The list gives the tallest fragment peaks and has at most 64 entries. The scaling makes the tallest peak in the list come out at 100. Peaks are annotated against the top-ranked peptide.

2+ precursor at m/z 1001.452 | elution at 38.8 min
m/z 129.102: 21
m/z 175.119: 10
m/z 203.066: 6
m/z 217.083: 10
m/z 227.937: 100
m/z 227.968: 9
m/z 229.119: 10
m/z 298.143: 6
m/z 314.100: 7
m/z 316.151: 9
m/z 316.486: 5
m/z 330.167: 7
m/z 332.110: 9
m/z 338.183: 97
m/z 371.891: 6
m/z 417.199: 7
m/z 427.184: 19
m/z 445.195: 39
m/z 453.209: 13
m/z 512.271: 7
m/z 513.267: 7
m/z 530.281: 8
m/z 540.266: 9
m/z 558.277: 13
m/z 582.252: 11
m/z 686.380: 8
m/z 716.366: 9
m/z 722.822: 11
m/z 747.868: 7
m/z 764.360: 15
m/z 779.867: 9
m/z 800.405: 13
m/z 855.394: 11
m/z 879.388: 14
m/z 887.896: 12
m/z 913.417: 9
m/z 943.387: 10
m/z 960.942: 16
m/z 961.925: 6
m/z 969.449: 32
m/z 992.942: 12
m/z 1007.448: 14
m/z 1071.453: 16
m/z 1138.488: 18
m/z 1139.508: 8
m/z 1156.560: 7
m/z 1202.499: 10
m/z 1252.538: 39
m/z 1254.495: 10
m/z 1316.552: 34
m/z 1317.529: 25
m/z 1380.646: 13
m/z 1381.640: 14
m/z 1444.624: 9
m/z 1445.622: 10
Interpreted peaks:
mz,ion
175.12,y1
338.18,y2
453.21,y3
582.25,y4
943.39,y7
1071.45,y8
1202.50,y9
1444.62,y11
722.82,y11++
229.12,b2
316.15,b3
445.20,b4
558.28,b5
686.38,b6
800.41,b7
764.36,y6-CH4SO
879.39,y7-CH4SO
1007.45,y8-CH4SO
1138.49,y9-CH4SO
1252.54,y10-CH4SO
298.14,b3-H2O
427.18,b4-H2O
540.27,b5-H2O
417.20,a4
530.28,a5
969.45,precursor-CH4SO++
992.94,precursor-NH3++
314.10,DSE-H2O internal
330.17,SEL internal
332.11,DSE internal
1445.62,y11 M+1
Assignment: LDSELKNMQDM[+15.9949]VEDYR
Assignment confidence: high, 98%
Organism: Homo sapiens; Order not shown by the fragments: L1-D2, D10-V12

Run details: The study covers Mus musculus and Heterocephalus glaber. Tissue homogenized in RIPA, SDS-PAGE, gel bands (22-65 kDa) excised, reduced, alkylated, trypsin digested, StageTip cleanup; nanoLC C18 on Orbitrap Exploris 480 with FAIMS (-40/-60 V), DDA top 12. Sample conditions: extract: in-gel tryptic digest. Proteolytic enzyme: trypsin. Run on Orbitrap Exploris 480, fragmented with HCD.